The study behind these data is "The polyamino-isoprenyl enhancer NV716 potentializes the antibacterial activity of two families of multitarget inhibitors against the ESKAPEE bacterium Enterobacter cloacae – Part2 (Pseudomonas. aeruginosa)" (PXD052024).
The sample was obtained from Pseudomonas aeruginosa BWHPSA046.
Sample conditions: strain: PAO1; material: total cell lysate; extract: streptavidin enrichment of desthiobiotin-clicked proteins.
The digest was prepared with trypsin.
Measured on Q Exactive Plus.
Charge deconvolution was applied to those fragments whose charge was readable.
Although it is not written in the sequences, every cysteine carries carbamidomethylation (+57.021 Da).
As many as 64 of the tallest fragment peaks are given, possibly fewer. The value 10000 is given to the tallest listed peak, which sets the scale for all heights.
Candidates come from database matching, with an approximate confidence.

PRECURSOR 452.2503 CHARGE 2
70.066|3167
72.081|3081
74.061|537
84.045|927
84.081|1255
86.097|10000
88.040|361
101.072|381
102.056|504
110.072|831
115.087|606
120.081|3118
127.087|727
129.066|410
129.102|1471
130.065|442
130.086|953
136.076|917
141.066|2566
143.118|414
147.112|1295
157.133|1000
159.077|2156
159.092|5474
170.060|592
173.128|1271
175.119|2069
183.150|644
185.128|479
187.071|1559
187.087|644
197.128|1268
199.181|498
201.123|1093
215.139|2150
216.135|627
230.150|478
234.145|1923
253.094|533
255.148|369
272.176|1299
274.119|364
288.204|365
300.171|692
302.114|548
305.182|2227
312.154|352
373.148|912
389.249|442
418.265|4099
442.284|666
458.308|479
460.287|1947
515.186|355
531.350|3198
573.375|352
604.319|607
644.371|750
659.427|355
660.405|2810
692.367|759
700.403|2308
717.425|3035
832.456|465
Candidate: ADWILASK, confident, 99%
Theoretical neutral mass: 902.4862 Da
Intensity explained: 55%
Bonds covered: 7 of 7
Precursor neutral mass: 902.486 Da
Assignments: 84.08 [K-NH3 immonium], 86.10 [L/I immonium], 88.04 [D immonium], 129.10 [y1-H2O], 130.09 [y1-NH3], 147.11 [y1], 157.13 [int LA-CO], 159.08 [a2], 159.09 [W immonium], 185.13 [int LA], 187.07 [b2], 201.12 [y4-NH3++], 216.14 [y2-H2O], 234.15 [y2], 272.18 [int WI-CO], 274.12 [int DW-CO], 300.17 [int WI], 302.11 [int DW], 305.18 [y3], 373.15 [b3], 418.27 [y4], 531.35 [y5], 700.40 [y6-NH3], 717.43 [y6], 832.46 [y7]